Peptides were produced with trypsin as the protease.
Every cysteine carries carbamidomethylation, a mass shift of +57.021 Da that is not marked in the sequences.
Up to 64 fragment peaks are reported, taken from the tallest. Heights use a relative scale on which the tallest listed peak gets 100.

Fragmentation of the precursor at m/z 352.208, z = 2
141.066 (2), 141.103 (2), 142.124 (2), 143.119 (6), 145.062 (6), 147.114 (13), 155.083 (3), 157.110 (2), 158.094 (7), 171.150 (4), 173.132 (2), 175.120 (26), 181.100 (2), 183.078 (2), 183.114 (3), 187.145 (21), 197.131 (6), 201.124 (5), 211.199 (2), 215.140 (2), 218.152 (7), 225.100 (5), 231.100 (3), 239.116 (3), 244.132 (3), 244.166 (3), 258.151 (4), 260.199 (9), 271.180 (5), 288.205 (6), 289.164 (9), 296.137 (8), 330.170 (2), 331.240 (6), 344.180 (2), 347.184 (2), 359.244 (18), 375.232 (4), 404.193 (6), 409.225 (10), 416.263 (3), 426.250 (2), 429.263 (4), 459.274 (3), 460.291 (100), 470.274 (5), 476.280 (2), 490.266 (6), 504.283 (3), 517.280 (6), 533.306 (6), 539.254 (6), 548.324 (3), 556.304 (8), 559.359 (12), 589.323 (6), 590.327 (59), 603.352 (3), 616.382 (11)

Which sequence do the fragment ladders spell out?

The precursor's neutral mass is 702.401 Da, given m/z 352.208 and charge 2+.

Beginning at water plus a proton (19.018), read the y ions from the C-terminus:
y1 175.120: +156.102 = R
y2 288.205: +113.085 = L/I
y3 359.244: +71.039 = A
y4 460.291: +101.047 = T
y5 559.359: +99.068 = V
y6 616.382: +57.023 = G
Step from the last y ion to MH+: 87.03 = S

Beginning at a proton (1.007), read the b ions from the N-terminus:
b2 145.062: +144.055 = maybe G + S; order not shown
b3 244.132: +99.070 = V

Peptide match SGVTAIR; calc. mass 702.402 Da. The masses do not tell L from I, so that choice is not read from the ladders.

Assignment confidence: secure
Matched peaks: 460.291 y4 | 175.120 y1 | 359.244 y3 | 559.359 y5 | 616.382 y6 | 158.094 y1-NH3 | 145.062 b2 | 288.205 y2 | 201.124 VT internal | 271.180 y2-NH3 | 183.114 VT-H2O internal | 244.132 b3 | 157.110 y1-H2O | 173.132 VT-CO internal